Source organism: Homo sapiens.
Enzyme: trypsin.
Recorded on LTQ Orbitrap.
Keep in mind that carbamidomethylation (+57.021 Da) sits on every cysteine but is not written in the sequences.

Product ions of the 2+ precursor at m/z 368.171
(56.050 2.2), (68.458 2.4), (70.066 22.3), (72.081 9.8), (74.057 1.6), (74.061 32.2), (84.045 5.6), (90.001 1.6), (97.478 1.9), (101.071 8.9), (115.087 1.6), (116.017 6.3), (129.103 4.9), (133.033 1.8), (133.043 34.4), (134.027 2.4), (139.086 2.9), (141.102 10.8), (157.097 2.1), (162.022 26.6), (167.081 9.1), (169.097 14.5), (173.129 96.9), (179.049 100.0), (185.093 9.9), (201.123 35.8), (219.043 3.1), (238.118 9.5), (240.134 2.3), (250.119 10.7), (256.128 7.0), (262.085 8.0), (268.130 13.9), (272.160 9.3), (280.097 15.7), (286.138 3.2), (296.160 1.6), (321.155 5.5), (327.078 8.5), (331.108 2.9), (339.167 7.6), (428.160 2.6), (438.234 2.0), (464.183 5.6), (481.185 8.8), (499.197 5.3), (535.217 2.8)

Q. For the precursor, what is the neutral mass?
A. 734.327 Da. Working: subtract the proton mass 1.00728 from the m/z, then multiply by 2.

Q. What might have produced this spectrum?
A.
* TVAPSTC: high

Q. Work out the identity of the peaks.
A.
- 70.066: Imm-P
- 72.081: Imm-V
- 74.061: a1
- 133.043: Imm-C(cam)
- 141.102: int(AP-CO)
- 157.097: int(PS-CO)
- 167.081: int(PS-H2O)
- 169.097: int(AP)
- 173.129: a2
- 179.049: y1
- 185.093: int(PS)
- 201.123: b2
- 238.118: int(APS-H2O)
- 256.128: int(APS)
- 262.085: y2-H2O
- 268.130: int(PST-H2O)
- 272.160: b3
- 280.097: y2
- 286.138: int(PST)
- 438.234: b5-H2O
- 464.183: y4
- 535.217: y5

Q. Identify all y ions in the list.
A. y1, y2, y4 and y5.

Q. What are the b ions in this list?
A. b2 and b3.

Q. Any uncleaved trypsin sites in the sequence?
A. None were missed.